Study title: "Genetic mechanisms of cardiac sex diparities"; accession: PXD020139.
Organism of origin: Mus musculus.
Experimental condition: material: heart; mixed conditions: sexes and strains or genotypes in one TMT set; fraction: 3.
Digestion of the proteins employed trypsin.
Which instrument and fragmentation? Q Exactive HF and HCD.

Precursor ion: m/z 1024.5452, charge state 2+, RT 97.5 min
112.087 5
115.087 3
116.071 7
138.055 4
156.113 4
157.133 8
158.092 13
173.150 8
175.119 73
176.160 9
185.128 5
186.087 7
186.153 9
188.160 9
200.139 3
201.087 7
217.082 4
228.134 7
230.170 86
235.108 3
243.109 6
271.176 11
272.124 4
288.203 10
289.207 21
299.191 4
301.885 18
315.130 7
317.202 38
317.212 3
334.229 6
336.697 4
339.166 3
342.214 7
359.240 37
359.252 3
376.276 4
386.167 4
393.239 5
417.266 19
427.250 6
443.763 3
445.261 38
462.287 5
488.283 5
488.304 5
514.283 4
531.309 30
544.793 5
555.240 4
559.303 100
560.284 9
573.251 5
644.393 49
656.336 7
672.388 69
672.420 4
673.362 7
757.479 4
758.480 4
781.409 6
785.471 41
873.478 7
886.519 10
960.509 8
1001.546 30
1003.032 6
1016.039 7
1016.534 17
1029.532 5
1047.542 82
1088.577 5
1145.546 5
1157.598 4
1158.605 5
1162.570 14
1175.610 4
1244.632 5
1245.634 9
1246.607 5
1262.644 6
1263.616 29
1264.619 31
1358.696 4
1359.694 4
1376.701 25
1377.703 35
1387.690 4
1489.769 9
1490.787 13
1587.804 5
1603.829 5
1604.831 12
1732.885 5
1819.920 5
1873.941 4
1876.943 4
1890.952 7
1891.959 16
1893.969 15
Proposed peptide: [TMT6plex]-SQNIITDSSSLNAEAIR (prob. 99%)
Modified residues: a TMT 6/10/11-plex tag on the N-terminus
Monoisotopic mass: 2047.0749 Da
Precursor error: +0.5 ppm
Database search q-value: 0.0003
Species: Mus musculus
Observed mass: 2047.076 Da
Order not shown by the fragments: none
Ions assigned: 112.087 [immonium R-NH3] | 157.133 [internal-AI-CO] | 158.092 [y1-NH3] | 175.119 [y1] | 185.128 [internal-AI] | 186.087 [internal-NA] | 200.139 [internal-NI-CO] | 201.087 [internal-AE] | 217.082 [internal-TD] | 228.134 [internal-NI] | 230.170 [intact tag] | 243.109 [internal-QN] | 271.176 [y2-NH3] | 272.124 [internal-AEA] | 288.203 [y2] | 289.207 [a1] | 315.130 [internal-NAE] | 317.202 [b1] | 342.214 [y3-NH3] | 359.240 [y3] | 386.167 [internal-NAEA] | 417.266 [a2] | 427.250 [b2-H2O] | 445.261 [b2] | 488.283 [y4] | 531.309 [a3] | 559.303 [b3] | 644.393 [a4] | 656.336 [y6-NH3] | 672.388 [b4] | 673.362 [y6] | 757.479 [a5] | 785.471 [b5] | 873.478 [y8] | 886.519 [b6] | 960.509 [y9] | 1001.546 [b7] | 1016.039 [prec-NH3++] | 1029.532 [y10-H2O] | 1047.542 [y10] | 1088.577 [b8] | 1145.546 [y11-NH3] | 1157.598 [b9-H2O] | 1158.605 [b9-H2O M+1] | 1162.570 [y11] | 1175.610 [b9] | 1244.632 [b10-H2O] | 1262.644 [b10] | 1263.616 [y12] | 1264.619 [y12 M+1] | 1358.696 [b11-NH3] | 1359.694 [b11-NH3 M+1] | 1376.701 [y13] | 1377.703 [y13 M+1] | 1489.769 [b12] | 1603.829 [y15]